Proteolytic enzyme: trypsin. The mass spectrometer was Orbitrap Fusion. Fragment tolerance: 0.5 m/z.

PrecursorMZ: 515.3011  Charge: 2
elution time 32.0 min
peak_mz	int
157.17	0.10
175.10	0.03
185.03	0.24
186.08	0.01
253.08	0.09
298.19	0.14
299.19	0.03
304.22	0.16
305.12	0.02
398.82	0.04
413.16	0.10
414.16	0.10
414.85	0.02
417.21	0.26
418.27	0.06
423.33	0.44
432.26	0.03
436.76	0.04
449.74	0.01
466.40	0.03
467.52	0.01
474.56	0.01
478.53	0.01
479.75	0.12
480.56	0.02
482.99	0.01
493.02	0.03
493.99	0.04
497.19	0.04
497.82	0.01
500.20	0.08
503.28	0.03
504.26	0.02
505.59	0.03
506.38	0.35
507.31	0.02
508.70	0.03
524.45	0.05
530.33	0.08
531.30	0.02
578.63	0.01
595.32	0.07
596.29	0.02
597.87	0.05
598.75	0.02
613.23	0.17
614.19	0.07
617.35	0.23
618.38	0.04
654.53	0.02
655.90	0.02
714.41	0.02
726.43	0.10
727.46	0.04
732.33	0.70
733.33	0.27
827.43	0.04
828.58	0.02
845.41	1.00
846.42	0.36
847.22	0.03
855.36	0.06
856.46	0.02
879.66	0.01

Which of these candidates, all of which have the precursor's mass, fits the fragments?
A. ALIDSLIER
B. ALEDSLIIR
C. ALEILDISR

Candidate A: ALIDSLIER. Ion matches (b and y): 16 for A, 6 for B and 6 for C.

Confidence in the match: very strong, 99%
Peak assignments:
- 175.10: y1
- 304.22: y2
- 417.21: y3
- 530.33: y4
- 617.35: y5
- 732.33: y6
- 845.41: y7
- 423.33: y7²⁺
- 479.75: y8²⁺
- 185.03: b2
- 298.19: b3
- 413.16: b4
- 500.20: b5
- 613.23: b6
- 726.43: b7
- 855.36: b8
- 595.32: b6-H2O
- 157.17: a2
- 506.38: parent-H2O²⁺
- 418.27: y3 iso1
- 531.30: y4 iso1
- 596.29: b6-H2O iso1
- 614.19: b6 iso1
- 618.38: y5 iso1
- 727.46: b7 iso1
- 733.33: y6 iso1
- 846.42: y7 iso1
- 856.46: b8 iso1